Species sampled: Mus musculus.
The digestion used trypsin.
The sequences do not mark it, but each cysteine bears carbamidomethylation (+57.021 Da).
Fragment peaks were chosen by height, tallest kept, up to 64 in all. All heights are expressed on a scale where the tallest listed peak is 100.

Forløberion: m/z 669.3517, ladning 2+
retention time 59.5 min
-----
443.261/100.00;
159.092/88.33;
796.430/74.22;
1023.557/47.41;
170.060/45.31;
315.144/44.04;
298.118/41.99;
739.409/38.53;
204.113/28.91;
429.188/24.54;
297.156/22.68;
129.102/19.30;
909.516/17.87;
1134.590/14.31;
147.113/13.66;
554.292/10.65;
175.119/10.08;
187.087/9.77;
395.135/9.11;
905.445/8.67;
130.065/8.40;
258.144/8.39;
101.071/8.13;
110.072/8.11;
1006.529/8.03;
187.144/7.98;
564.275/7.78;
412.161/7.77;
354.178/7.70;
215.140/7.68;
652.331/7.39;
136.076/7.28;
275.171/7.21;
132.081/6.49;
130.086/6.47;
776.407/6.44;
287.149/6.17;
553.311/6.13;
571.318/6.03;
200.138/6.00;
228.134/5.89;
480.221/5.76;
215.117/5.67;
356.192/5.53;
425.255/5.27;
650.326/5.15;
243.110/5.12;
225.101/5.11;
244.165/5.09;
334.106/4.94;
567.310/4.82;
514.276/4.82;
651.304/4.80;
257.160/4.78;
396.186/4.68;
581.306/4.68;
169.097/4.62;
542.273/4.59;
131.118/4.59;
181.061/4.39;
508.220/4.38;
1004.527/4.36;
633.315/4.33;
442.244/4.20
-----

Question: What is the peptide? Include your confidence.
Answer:
- WQNLGPAQPAQK (prob. 99%)

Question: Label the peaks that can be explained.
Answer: [(101.07, "imm. Q"), (129.10, "y1-H2O"), (130.09, "y1-NH3"), (147.11, "y1"), (159.09, "imm. W"), (169.10, "int. PA"), (200.14, "int. NL-CO"), (228.13, "int. NL"), (243.11, "int. QN"), (257.16, "y2-H2O"), (258.14, "y2-NH3"), (275.17, "y2"), (287.15, "a2"), (297.16, "int. PAQ"), (298.12, "b2-NH3"), (315.14, "b2"), (354.18, "int. GPAQ"), (356.19, "int. QNL"), (412.16, "b3-NH3"), (429.19, "b3"), (443.26, "y4"), (514.28, "a4"), (542.27, "b4"), (554.29, "y5-NH3"), (571.32, "y5"), (739.41, "y7"), (796.43, "y8"), (909.52, "y9"), (1006.53, "y10-NH3"), (1023.56, "y10"), (1134.59, "y11-NH3")]

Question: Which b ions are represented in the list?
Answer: b2, b3 and b4.